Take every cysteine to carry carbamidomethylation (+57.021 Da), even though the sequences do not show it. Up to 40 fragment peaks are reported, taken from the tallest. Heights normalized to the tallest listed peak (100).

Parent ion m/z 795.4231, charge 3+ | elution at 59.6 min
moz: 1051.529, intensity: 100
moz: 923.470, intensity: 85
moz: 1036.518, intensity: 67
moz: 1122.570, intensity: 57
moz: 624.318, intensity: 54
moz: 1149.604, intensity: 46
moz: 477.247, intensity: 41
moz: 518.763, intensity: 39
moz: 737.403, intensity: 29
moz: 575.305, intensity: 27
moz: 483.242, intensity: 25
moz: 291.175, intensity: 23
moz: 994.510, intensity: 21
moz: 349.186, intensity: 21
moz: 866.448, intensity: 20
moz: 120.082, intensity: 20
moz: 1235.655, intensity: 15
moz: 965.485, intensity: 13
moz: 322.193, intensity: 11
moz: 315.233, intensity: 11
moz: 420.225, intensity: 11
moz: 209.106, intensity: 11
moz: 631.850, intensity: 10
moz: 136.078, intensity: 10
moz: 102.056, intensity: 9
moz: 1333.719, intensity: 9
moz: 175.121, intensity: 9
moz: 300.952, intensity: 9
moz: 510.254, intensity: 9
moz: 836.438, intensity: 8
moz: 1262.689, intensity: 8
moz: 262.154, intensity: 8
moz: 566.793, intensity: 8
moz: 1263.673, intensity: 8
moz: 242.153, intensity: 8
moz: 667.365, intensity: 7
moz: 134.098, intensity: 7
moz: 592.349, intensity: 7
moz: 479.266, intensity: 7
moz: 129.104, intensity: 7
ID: AHILSANEEALLAGAGEIFGASSR
Confidence: 99%
Theoretical neutral mass: 2383.2132 Da
Error: +14.4 ppm
Backbone bonds with an ion: 18 of 23
From protein: Oligopeptidase F (pepF, A0AAW9K0X3)
Stretches of unproven order: A1-H2, L4-E8
Fragment annotation: y1+ (175.12); y2+ (262.15); y3+ (349.19); y4+ (420.23); y5+ (477.25); y6+ (624.32); y7+ (737.40); y8+ (866.45); y9+ (923.47); y10+ (994.51); y11+ (1051.53); y12+ (1122.57); y13+ (1235.66); b2+ (209.11); b3+ (322.19); b8+ (836.44); b9+ (965.49); b9++ (483.24); b10+ (1036.52); b10++ (518.76); b11+ (1149.60); b11++ (575.31); b12+ (1262.69); b12++ (631.85); b13+ (1333.72); b13++ (667.37); b10-NH3++ (510.25); b11-NH3++ (566.79); internal-LAG (242.15); E immonium (102.06); F immonium (120.08)

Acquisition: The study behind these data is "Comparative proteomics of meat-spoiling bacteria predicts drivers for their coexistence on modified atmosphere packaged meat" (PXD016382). Sample details: material: bacterial cells; medium: meat simulation medium; time: exponential growth phase. The digest was prepared with trypsin. Fragmentation: HCD; instrument: Q Exactive HF-X.